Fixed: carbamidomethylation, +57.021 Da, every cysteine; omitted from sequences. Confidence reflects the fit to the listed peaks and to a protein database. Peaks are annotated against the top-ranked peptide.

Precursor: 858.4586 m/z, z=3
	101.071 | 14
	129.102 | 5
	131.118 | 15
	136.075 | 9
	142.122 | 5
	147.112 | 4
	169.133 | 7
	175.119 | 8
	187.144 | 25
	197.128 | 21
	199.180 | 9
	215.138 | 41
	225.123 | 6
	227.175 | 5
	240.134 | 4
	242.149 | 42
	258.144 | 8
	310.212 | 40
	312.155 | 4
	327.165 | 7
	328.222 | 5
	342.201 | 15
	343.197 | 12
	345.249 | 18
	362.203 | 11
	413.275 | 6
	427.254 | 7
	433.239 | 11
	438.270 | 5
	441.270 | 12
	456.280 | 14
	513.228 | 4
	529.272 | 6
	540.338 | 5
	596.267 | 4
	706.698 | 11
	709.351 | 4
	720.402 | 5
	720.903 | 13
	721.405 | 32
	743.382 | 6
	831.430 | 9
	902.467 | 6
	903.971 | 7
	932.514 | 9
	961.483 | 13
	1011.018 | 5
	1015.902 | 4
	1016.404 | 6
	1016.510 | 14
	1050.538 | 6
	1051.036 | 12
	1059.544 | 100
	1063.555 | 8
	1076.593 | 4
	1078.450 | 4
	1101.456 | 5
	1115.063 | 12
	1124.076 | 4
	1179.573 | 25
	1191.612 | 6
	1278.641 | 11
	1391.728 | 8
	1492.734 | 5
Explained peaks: 147.112 = y1 +K, 362.203 = y3 +SQ, 433.239 = y4 +A, 932.514 = y9, 1063.555 = y10 +M, 1191.612 = y11 +Q, 1391.728 = y13 +SL, 903.971 = y17^2, 961.483 = y18^2 +D, 1011.018 = y19^2 +V, 1059.544 = y20^2 +P, 215.138 = b2 +LT, 328.222 = b3 +L, 456.280 = b4 +Q, 129.102 = y1-H2O, 258.144 = y2-NH3, 1050.538 = y20-H2O^2, 1051.036 = y20-NH3^2, 1115.063 = y21-NH3^2, 197.128 = b2-H2O, 310.212 = b3-H2O, 438.270 = b4-H2O, 187.144 = a2, 242.149 = int. LQ, 312.155 = int. PVD, 343.197 = int. TLQ, 513.228 = int. PVDNS, 101.071 = imm(Q)
Best match: LTLQPVDNSTISLQMGTNKVASQK
Conf.: 98%
Molecular formula: C109H189N31O38S
Calculated monoisotopic mass: 2572.3531 Da
Bonds covered: 13 of 23
Protein match: Calponin-3 (CNN3, Q15417)
Position in protein: 233-256
Species: Homo sapiens
Precursor neutral mass: 2572.354 Da
Residues whose order the peaks leave open: L1-T2, N8-I11, S12-L13, G16-V20, S22-Q23

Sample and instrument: Organism of origin: Homo sapiens. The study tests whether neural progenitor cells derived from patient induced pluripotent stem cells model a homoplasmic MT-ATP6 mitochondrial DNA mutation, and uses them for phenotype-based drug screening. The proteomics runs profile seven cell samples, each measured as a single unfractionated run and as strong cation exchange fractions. Conditions of this sample: method: strong cation exchange fractionation; extract: strong cation exchange peptide fraction; fraction: SCX fraction 4. Enzyme: trypsin. Precursors were fragmented using HCD.